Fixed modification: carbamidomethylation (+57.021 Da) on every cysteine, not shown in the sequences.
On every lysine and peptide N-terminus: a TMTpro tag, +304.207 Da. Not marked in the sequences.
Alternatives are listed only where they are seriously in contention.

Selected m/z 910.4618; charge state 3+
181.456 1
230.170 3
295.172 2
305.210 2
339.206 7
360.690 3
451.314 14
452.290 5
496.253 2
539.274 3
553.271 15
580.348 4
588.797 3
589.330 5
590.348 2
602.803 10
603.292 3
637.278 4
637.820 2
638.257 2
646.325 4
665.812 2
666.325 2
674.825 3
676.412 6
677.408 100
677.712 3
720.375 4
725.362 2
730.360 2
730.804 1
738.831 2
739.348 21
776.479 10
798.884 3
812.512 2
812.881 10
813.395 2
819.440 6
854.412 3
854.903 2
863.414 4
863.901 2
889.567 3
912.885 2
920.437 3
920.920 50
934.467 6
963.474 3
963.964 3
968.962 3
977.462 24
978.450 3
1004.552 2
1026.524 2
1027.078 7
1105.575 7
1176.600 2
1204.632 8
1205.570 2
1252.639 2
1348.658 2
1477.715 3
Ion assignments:
y1	451.314
y2	580.348
y3	677.408
y3 2+	339.206
y4	776.479
y5	889.567
b1	452.290
b2	589.330
b2 2+	295.172
b3	720.375
b3 2+	360.690
b4	819.440
b5	934.467
b6 2+	496.253
b7 2+	553.271
b8 2+	602.803
b9 2+	646.325
b10	1348.658
b10 2+	674.825
b11	1477.715
b11 2+	739.348
b12 2+	812.881
b13 2+	863.414
b14 2+	920.920
b15 2+	977.462
b9-NH3 2+	637.820
b10-H2O 2+	665.812
b10-NH3 2+	666.325
b11-H2O 2+	730.360
b13-H2O 2+	854.412
b13-NH3 2+	854.903
b15-NH3 2+	968.962
intact tag	305.210
Top hit: FHMVDGNVSGEFTDLVPEK
Confidence: 0.99
Mods: only the fixed ones
Molecular formula: C110[13C]14H191N25[15N]4O37S
Calculated monoisotopic mass: 2728.4027 Da
Precursor mass error: -14.3 ppm
Share of listed intensity explained: 79%
Bond coverage: 18 of 18
Source protein: Activator of 90 kDa heat shock protein ATPase homolog 1 (AHSA1, O95433)
Protein positions: 250-268
Organism: Homo sapiens

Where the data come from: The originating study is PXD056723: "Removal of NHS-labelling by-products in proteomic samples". The study covers Homo sapiens and Bos taurus. Recorded for this sample: strain: Expi293; material: cell line tryptic peptides; treatment: Tris quench. Digested with trypsin. Which instrument and fragmentation? Orbitrap Ascend and HCD.